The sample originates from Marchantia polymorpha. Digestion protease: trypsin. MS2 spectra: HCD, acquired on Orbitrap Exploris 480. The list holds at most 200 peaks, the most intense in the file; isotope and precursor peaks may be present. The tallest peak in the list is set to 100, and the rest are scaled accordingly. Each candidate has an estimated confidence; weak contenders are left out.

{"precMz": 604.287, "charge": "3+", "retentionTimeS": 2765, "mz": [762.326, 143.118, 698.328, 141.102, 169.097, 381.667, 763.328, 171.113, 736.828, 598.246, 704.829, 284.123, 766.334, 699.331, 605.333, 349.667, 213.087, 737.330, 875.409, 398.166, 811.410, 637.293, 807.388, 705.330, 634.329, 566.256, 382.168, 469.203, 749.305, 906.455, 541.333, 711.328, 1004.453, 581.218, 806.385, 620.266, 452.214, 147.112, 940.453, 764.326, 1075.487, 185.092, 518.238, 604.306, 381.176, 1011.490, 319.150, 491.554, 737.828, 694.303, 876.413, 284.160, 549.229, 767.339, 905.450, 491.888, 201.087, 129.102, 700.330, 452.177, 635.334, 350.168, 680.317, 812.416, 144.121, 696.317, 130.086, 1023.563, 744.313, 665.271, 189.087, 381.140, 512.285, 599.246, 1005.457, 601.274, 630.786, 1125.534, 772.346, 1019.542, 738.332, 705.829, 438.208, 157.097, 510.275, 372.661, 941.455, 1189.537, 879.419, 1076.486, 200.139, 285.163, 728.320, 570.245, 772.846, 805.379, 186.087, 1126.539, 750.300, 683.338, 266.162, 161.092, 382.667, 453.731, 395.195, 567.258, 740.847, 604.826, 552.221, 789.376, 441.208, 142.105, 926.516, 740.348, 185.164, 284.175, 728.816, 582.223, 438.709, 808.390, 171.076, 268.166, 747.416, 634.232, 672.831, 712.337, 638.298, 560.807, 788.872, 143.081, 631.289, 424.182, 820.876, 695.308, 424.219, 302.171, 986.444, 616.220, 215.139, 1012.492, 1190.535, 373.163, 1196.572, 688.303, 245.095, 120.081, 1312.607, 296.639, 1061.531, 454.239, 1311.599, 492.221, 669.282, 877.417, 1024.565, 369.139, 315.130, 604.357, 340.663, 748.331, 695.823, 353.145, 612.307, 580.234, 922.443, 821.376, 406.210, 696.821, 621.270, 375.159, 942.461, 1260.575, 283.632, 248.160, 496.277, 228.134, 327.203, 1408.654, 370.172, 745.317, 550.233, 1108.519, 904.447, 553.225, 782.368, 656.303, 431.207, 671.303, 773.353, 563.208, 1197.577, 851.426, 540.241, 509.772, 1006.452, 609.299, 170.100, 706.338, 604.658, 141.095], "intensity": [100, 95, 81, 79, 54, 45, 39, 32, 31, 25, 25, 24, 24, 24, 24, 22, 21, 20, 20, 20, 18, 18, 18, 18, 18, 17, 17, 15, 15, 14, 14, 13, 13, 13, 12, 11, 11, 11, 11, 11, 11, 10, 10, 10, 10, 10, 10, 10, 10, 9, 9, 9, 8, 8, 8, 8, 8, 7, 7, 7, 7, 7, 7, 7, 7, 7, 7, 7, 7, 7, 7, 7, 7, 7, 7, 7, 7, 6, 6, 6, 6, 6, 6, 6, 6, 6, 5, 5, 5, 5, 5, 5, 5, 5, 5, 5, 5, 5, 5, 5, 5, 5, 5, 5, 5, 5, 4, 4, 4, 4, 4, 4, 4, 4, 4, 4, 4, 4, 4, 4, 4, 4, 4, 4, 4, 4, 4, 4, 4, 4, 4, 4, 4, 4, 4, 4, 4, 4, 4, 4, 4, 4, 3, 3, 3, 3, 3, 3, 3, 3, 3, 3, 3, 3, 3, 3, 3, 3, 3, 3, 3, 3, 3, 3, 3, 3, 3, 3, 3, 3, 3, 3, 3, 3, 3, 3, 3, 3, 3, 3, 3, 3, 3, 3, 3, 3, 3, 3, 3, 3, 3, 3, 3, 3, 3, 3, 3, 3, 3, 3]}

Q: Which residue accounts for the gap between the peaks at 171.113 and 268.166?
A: Gap of 97.053 observed, consistent with residue mass 97.053 for proline (P).

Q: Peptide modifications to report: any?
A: Yes. Modification entry: oxidation on M13 and oxidation on M15.

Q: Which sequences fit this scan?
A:
1) AVPAPDANAELPM[+15.9949]SM[+15.9949]HK 99%

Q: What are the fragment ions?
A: y1-H2O = 129.102, y1-NH3 = 130.086, a2 = 143.118, a2 isotope = 144.121, y1 = 147.112, b2 = 171.113, y2-H2O = 266.162, b3 = 268.166, int(APD) = 284.123, y2 = 284.175, int(NAE) = 315.130, y6-CH4SO 2+ = 349.667, y6-CH4SO 2+ isotope = 350.168, y6-H2O 2+ = 372.661, y6-H2O 2+ isotope = 373.163, int(PAPD) = 381.176, y6 2+ = 381.667, y6 2+ isotope = 382.168, y6 2+ 2nd isotope = 382.667, int(PDAN) = 398.166, y7-CH4SO 2+ = 406.210, y3 = 431.207, y7 2+ = 438.208, y7 2+ isotope = 438.709, int(PAPDA) = 452.214, y4-CH4SO = 454.239, int(PDANA) = 469.203, y4 = 518.238, int(PAPDAN) = 566.256, int(PAPDAN) isotope = 567.258, int(PDANAE) = 598.246, int(PDANAE) isotope = 599.246, y5-CH4SO = 601.274, int(PM[+15.9949]SM[+15.9949]H) = 616.220, y11 2+ = 630.786, y11 2+ isotope = 631.289, y12-CH4SO 2+ = 656.303, y5 = 665.271, y12 2+ = 688.303, y6-CH4SO = 698.328, y6-CH4SO isotope = 699.331, y6-CH4SO 2nd isotope = 700.330, y13-CH4SO 2+ = 704.829, y13-CH4SO 2+ isotope = 705.330, y13-CH4SO 2+ 2nd isotope = 705.829, y13-NH3 2+ = 728.320, y13-NH3 2+ isotope = 728.816, y13 2+ = 736.828, y13 2+ isotope = 737.330, y13 2+ 2nd isotope = 737.828, y13 2+ 3rd isotope = 738.332, y14-CH4SO 2+ = 740.348, y14-CH4SO 2+ isotope = 740.847, y6-H2O = 744.313, y6-H2O isotope = 745.317, y6 = 762.326, y6 isotope = 763.328, y6 2nd isotope = 764.326, y14 2+ = 772.346, y14 2+ isotope = 772.846, y14 2+ 2nd isotope = 773.353, y15-CH4SO 2+ = 788.872, y15-CH4SO 2+ isotope = 789.376, y7-CH4SO = 811.410, y7-CH4SO isotope = 812.416, y15 2+ = 820.876, y15 2+ isotope = 821.376, y7 = 875.409, y7 isotope = 876.413, y7 2nd isotope = 877.417, y8-CH4SO = 940.453, y8-CH4SO isotope = 941.455, y8-CH4SO 2nd isotope = 942.461, y8-H2O = 986.444, y8 = 1004.453, y8 isotope = 1005.457, y8 2nd isotope = 1006.452, y9-CH4SO = 1011.490, y9-CH4SO isotope = 1012.492, y9 = 1075.487, y9 isotope = 1076.486, y10-CH4SO = 1125.534, y10-CH4SO isotope = 1126.539, y10 = 1189.537, y10 isotope = 1190.535, y11-CH4SO = 1196.572, y11-CH4SO isotope = 1197.577, y11 = 1260.575, y12-CH4SO = 1311.599, y12-CH4SO isotope = 1312.607, y13-CH4SO = 1408.654

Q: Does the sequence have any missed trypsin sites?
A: Missed sites: 0.

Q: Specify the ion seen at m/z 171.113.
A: Ion: b2. m/z: 171.113. Corresponds to the first 2 residues (AV), charge 1+.